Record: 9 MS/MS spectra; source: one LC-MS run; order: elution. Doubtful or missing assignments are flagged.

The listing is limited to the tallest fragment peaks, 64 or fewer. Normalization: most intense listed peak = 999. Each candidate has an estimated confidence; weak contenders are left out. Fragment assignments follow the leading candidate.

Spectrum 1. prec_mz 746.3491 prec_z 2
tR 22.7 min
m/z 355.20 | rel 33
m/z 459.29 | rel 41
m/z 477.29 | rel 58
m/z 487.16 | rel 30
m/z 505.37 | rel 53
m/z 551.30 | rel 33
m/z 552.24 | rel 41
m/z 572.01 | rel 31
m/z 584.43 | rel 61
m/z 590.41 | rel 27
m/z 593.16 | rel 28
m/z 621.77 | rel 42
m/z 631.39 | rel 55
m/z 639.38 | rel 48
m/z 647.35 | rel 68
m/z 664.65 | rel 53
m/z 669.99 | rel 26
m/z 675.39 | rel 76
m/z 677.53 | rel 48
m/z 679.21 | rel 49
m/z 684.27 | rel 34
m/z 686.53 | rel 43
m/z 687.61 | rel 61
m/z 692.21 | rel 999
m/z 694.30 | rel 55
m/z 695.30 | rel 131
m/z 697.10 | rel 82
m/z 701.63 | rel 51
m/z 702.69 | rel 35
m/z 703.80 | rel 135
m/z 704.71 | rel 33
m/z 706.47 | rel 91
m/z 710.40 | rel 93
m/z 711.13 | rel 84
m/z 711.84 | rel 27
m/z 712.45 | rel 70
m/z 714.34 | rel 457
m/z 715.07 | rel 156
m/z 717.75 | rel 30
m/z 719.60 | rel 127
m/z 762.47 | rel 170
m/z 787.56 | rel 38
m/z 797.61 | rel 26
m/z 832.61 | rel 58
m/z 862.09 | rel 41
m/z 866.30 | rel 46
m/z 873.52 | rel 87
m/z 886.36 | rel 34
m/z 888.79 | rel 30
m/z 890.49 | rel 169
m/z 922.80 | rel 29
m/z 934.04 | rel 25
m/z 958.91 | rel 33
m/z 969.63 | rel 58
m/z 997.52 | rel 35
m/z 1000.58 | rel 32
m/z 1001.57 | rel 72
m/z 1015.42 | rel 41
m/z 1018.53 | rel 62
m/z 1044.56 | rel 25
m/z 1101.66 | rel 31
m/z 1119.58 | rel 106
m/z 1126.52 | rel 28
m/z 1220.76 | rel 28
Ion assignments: y4 = 477.29 | y5 = 590.41 | y6 = 647.35 | y7 = 762.47 | y8 = 890.49 | y9 = 1018.53 | y10 = 1119.58 | y12 2+ = 639.38 | y13 2+ = 697.10 | b10 = 1015.42 | y4-H2O = 459.29 | y8-NH3 = 873.52 | y9-H2O = 1000.58 | y9-NH3 = 1001.57 | y10-H2O = 1101.66 | b4-H2O = 355.20 | b7-H2O = 712.45 | b10-H2O = 997.52 | b11-H2O = 1126.52
Assignment: VDGTTQQS[+27.9949]GIENSK
Posterior probability: 85%
Competing matches: nothing close
Molecular formula: C59H98N18O27
Intensity explained: 25%
Order taken from the database: G3-T4, E11-K14

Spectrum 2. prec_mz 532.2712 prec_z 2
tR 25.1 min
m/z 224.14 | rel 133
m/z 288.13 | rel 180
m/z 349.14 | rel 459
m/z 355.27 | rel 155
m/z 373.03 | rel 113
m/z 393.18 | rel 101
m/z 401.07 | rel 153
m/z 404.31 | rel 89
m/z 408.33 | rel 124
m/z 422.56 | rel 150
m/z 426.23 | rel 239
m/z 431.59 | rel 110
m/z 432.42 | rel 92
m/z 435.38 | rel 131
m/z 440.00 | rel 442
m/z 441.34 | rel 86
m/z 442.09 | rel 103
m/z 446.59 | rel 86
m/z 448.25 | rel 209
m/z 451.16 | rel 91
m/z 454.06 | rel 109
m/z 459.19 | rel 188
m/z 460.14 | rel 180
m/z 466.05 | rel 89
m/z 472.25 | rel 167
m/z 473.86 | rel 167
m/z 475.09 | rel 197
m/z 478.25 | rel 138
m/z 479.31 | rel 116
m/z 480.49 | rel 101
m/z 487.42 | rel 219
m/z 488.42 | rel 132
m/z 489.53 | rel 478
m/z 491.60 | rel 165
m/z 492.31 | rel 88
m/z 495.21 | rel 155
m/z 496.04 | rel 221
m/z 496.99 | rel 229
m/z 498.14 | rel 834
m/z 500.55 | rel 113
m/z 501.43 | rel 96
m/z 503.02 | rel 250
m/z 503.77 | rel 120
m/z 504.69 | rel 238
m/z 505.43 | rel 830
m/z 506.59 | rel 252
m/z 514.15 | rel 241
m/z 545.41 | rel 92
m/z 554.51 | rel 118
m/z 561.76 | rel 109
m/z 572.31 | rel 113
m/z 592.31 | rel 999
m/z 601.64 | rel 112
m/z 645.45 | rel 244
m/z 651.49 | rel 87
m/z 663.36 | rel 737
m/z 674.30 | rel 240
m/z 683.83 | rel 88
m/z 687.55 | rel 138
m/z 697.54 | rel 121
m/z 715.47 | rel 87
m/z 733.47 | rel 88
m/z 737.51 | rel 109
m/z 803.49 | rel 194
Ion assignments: y3 = 349.14 | y4 = 448.25 | y5 = 505.43 | y6 = 592.31 | y7 = 663.36 | b3 = 288.13 | b5 = 472.25 | b8 = 715.47 | y5 isotope = 506.59
Assignment: AS[+27.9949]TLASGVSSR
Posterior probability: 35%
Competing matches: [+27.9949]-ASTLASGVSSR - 30%; AST[+27.9949]LASGVSSR - 20%

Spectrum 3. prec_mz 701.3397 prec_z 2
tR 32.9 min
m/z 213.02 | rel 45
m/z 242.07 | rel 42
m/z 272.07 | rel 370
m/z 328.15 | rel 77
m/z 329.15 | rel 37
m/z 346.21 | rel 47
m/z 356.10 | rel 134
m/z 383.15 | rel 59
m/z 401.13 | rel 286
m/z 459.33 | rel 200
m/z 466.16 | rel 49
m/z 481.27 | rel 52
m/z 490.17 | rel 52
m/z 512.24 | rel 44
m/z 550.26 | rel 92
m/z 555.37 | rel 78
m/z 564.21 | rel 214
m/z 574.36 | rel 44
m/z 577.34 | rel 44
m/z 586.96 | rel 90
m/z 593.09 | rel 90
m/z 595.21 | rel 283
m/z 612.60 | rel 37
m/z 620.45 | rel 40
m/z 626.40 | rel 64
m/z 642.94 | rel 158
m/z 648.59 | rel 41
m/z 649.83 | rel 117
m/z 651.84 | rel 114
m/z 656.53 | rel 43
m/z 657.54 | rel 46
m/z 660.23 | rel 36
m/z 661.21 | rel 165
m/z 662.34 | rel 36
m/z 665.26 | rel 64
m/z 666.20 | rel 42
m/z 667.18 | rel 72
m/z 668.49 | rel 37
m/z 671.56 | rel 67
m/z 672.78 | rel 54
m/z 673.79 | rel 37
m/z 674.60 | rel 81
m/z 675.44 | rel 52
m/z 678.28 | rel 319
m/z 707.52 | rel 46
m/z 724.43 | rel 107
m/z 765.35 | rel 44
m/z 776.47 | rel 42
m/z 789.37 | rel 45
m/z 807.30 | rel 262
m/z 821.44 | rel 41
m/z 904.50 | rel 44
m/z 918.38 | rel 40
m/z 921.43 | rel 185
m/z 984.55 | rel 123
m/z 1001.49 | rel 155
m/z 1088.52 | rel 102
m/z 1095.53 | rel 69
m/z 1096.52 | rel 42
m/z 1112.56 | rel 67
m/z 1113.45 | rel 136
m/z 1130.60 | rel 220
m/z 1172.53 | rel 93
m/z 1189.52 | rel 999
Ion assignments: y2 = 272.07 | y3 = 401.13 | y4 = 564.21 | y5 = 678.28 | y6 = 807.30 | y7 = 921.43 | y10 = 1189.52 | y11 2+ = 651.84 | b2 = 213.02 | b5 = 481.27 | b6 = 595.21 | b7 = 724.43 | b9 = 1001.49 | b10 = 1130.60 | y3-H2O = 383.15 | y5-H2O = 660.23 | y5-NH3 = 661.21 | y6-H2O = 789.37 | y9-H2O = 1088.52 | y10-NH3 = 1172.53 | y11-H2O 2+ = 642.94 | b6-H2O = 577.34 | b8-NH3 = 821.44 | b10-H2O = 1112.56 | b10-NH3 = 1113.45 | y5-NH3 isotope = 662.34
Assignment: VIT[-18.0106]NANENYEPR
Posterior probability: 75%
Competing matches: nothing close

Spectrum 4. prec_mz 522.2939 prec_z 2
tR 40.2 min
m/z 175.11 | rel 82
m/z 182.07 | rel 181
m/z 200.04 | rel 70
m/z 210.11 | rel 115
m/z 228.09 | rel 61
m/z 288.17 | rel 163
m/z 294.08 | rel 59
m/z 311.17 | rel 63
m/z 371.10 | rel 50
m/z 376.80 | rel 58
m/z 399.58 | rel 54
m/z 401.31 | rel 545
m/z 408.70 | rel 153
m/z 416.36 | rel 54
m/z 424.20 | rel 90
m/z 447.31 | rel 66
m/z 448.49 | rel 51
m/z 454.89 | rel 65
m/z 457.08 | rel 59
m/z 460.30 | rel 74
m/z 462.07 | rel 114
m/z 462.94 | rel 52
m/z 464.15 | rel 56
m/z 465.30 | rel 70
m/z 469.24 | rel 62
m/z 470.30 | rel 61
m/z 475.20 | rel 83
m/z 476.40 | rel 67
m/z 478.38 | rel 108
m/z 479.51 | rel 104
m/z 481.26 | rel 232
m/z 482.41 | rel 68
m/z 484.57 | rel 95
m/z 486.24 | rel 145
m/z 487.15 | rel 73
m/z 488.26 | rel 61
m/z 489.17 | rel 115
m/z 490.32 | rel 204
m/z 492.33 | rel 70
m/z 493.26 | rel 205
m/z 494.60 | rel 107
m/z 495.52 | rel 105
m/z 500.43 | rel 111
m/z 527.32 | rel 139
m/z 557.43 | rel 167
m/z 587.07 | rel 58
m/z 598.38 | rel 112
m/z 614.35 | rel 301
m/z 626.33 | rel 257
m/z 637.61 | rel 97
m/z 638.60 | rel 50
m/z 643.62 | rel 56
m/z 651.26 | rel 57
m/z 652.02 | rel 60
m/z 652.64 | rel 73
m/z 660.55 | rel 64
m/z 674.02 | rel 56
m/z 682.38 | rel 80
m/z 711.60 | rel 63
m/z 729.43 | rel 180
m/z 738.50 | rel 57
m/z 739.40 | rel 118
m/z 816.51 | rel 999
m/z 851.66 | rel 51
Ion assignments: y1 = 175.11 | y2 = 288.17 | y3 = 401.31 | y4 = 500.43 | y5 = 557.43 | y6 = 614.35 | y7 = 729.43 | y8 = 816.51 | y8 2+ = 408.70 | b2 = 228.09 | b2-H2O = 210.11 | b5-H2O = 469.24 | b6-NH3 = 527.32 | b7-NH3 = 626.33 | b8-NH3 = 739.40
Assignment: QVSS[+27.9949]GGVLLR
Posterior probability: 85%
Competing matches: nothing close
Molecular formula: C44H78N14O15
Intensity explained: 46%
Order taken from the database: Q1-V2

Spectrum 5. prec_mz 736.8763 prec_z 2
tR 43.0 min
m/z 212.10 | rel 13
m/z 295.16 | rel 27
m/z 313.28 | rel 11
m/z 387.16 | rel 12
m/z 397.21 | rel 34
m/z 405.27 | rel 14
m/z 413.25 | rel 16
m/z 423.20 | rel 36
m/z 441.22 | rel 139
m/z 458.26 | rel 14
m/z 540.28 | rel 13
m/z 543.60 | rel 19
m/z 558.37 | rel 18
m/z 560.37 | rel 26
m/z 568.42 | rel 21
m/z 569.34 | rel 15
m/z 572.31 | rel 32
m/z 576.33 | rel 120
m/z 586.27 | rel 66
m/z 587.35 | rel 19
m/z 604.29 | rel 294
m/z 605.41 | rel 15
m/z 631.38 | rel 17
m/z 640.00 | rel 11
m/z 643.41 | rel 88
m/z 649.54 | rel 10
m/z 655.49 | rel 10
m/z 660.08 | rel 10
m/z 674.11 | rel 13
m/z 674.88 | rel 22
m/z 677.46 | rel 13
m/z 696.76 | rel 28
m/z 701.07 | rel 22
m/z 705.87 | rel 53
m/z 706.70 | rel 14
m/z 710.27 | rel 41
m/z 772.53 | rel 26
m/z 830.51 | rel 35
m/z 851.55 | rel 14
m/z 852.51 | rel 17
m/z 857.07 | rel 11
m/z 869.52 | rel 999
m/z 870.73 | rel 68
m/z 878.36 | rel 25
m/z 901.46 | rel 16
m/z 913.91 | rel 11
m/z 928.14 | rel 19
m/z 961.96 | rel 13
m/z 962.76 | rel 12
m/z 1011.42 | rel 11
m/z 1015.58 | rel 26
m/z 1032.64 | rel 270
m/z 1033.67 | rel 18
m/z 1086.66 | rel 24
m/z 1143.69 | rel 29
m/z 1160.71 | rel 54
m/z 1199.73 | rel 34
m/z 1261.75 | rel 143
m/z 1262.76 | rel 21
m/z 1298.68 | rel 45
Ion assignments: y6 = 643.41 | y7 = 772.53 | y8 = 869.52 | y9 = 1032.64 | y10 = 1160.71 | y11 = 1261.75 | b4 = 441.22 | b5 = 604.29 | b7 = 830.51 | b8 = 901.46 | b10 = 1086.66 | b11 = 1199.73 | b12 = 1298.68 | y10-NH3 = 1143.69 | b3-H2O = 295.16 | b4-H2O = 423.20 | b5-H2O = 586.27 | a5 = 576.33 | b5 isotope = 605.41 | y9 isotope = 1033.67 | y11 isotope = 1262.76
Assignment: QT[-18.0106]TQYPEANALVR
Posterior probability: 80%
Competing matches: nothing close

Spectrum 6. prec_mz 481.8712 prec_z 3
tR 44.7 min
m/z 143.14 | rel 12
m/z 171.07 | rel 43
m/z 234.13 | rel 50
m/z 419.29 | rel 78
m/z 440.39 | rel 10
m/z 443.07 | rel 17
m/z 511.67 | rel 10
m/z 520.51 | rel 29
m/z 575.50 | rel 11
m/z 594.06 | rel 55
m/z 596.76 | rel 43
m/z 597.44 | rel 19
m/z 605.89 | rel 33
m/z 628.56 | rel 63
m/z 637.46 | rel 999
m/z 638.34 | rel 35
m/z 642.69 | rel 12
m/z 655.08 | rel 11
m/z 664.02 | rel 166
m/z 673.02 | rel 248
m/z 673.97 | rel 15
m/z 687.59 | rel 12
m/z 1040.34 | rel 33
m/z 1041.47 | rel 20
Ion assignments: y2 = 234.13 | y8 2+ = 520.51 | y9 2+ = 594.06 | y10 2+ = 637.46 | y11 2+ = 673.02 | b2 = 171.07 | b10 2+ = 605.89 | y10-H2O 3+ = 419.29 | y11-H2O 2+ = 664.02 | b10-H2O 2+ = 596.76
Assignment: VASFC[+57.0215]DHMFN[+0.9840]SK
Posterior probability: 95%
Competing matches: nothing close
Molecular formula: C62H90N16O20S2
Intensity explained: 86%
Order taken from the database: C5-N10, S11-K12

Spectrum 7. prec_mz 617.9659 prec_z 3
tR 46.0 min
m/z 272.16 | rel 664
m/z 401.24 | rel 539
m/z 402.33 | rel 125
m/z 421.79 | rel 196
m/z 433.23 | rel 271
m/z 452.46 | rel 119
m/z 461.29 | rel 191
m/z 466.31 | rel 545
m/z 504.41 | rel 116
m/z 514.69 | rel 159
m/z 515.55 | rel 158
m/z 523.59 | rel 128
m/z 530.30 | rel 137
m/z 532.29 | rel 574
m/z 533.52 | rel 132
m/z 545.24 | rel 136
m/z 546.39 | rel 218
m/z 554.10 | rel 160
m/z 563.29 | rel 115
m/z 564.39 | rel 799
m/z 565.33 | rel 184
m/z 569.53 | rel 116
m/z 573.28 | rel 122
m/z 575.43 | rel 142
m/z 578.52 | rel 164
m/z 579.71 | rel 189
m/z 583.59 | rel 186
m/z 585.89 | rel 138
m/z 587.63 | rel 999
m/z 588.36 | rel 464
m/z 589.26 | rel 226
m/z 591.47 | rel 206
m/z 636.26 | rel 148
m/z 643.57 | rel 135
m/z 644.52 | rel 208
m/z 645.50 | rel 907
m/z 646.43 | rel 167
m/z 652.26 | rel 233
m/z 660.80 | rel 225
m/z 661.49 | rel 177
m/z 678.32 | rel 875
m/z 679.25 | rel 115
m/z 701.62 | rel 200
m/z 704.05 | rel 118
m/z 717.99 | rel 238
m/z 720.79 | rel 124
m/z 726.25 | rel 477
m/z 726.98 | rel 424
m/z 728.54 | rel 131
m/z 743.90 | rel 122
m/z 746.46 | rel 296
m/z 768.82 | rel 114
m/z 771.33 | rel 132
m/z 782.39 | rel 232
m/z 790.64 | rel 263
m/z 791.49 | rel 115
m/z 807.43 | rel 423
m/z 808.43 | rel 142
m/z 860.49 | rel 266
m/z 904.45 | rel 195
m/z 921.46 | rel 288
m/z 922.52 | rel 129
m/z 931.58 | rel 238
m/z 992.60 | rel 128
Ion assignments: y2 = 272.16 | y3 = 401.24 | y4 = 564.39 | y5 = 678.32 | y6 = 807.43 | y7 = 921.46 | y7 2+ = 461.29 | y11 2+ = 660.80 | b3 = 433.23 | b4 = 532.29 | b6 = 746.46 | b7 = 860.49 | b8 = 931.58 | b8 2+ = 466.31 | b9 2+ = 523.59 | b10 2+ = 587.63 | b12 2+ = 726.25 | y3 isotope = 402.33 | y4 isotope = 565.33 | y5 isotope = 679.25 | y6 isotope = 808.43 | y7 isotope = 922.52
Assignment: FEK[+27.9949]VITNANENYEPR
Posterior probability: 45%
Competing matches: [+27.9949]-FEKVITNANENYEPR - 40%

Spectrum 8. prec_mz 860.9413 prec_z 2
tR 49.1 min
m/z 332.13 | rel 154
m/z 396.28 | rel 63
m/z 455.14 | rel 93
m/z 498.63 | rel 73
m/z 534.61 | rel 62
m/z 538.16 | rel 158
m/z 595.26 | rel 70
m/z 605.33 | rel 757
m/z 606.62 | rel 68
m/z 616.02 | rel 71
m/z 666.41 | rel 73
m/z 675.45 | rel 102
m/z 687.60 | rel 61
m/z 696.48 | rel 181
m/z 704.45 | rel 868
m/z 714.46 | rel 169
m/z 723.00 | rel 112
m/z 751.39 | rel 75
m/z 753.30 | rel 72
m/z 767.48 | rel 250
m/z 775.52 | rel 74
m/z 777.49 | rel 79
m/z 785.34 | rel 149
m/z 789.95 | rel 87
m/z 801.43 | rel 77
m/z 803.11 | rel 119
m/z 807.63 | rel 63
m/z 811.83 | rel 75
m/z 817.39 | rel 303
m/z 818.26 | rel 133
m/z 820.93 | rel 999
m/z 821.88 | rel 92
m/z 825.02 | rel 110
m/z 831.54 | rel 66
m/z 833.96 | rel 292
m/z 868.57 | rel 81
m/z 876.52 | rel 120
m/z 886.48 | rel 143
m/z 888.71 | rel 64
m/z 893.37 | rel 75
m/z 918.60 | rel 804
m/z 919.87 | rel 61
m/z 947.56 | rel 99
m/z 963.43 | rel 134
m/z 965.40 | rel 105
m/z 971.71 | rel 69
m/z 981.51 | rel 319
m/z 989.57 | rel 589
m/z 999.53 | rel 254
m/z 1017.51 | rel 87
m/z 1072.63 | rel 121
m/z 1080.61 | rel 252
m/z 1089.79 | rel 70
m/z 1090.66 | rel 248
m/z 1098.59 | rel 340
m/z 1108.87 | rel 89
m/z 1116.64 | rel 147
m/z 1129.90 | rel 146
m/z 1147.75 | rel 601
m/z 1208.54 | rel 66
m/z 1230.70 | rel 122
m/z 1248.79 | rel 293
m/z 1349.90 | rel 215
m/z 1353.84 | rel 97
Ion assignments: y3 = 332.13 | y5 = 605.33 | y6 = 704.45 | y7 = 817.39 | y8 = 918.60 | y9 = 989.57 | y10 = 1090.66 | y11 = 1147.75 | y12 = 1248.79 | y13 = 1349.90 | y13 2+ = 675.45 | b10 = 1017.51 | b11 = 1116.64 | y9-H2O = 971.71 | y10-H2O = 1072.63 | y12-H2O = 1230.70 | y12-H2O 2+ = 616.02 | y13-H2O 2+ = 666.41 | b7-H2O = 714.46 | b8-H2O = 785.34 | b9-H2O = 886.48 | b10-H2O = 999.53 | b11-H2O = 1098.59 | a8 = 775.52 | a9 = 876.52 | y7 isotope = 818.26
Assignment: EELTTGTATIVC[+71.0371]VANK
Posterior probability: 70%
Competing matches: nothing close

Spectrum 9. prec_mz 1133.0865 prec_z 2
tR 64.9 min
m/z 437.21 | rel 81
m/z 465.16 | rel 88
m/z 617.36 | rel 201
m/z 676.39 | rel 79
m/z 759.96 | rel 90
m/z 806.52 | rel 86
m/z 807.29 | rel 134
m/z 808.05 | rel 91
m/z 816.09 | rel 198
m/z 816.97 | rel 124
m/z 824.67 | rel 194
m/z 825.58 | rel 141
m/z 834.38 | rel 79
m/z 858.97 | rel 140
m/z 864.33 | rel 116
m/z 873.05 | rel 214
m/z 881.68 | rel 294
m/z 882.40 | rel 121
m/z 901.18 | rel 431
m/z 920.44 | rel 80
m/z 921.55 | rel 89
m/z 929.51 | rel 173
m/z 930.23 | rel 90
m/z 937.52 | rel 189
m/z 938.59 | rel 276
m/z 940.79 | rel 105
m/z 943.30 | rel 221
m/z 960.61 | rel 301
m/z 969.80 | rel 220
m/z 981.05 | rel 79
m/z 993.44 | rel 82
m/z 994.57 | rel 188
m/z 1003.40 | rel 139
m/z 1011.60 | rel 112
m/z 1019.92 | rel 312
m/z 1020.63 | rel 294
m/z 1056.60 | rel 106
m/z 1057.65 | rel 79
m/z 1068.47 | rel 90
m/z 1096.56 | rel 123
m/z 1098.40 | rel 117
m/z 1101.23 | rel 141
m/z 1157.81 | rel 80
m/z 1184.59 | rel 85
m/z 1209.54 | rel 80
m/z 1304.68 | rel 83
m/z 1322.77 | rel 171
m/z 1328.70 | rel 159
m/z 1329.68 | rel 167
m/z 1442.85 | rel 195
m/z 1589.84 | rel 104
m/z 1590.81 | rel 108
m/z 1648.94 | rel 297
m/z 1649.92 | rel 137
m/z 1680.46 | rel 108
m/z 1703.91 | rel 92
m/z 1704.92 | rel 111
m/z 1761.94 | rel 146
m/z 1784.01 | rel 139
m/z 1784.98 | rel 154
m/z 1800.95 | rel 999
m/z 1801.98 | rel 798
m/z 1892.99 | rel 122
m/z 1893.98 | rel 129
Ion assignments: y5 = 617.36 | y9 = 1056.60 | y10 = 1157.81 | y12 = 1328.70 | y13 = 1442.85 | y14 = 1589.84 | y15 = 1703.91 | y16 = 1800.95 | y16 2+ = 901.18 | y17 2+ = 969.80 | y18 2+ = 1019.92 | b6 = 676.39 | b8 = 937.52 | b9 = 994.57 | b11 = 1209.54 | b12 = 1322.77 | b15 = 1648.94 | b16 = 1761.94 | b16 2+ = 881.68 | b17 = 1892.99 | y17-H2O 2+ = 960.61 | b7-NH3 = 806.52 | b8-NH3 = 920.44 | b12-H2O = 1304.68 | y9 isotope = 1057.65 | y12 isotope = 1329.68 | y14 isotope = 1590.81 | b15 isotope = 1649.92 | y15 isotope = 1704.92 | y16 isotope = 1801.98 | b17 isotope = 1893.98
Assignment: IITHPNFNGNTLDND[-18.0106]IMLIK
Posterior probability: 45%
Competing matches: IITHPNFNGNTLD[-18.0106]NDIMLIK - 45%
Protein match: Trypsin (P00761)
Location: 78-97

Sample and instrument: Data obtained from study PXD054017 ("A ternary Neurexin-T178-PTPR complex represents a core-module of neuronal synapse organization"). The study's record names Mus musculus and Rattus norvegicus. Experimental condition: material: brain membrane fraction; treatment: control IgG affinity purification; method: Orbitrap Elite, CID top10. For digestion, trypsin was used. Peptides were fragmented with CID. Fragment masses are of low resolution, good to about 0.5 m/z.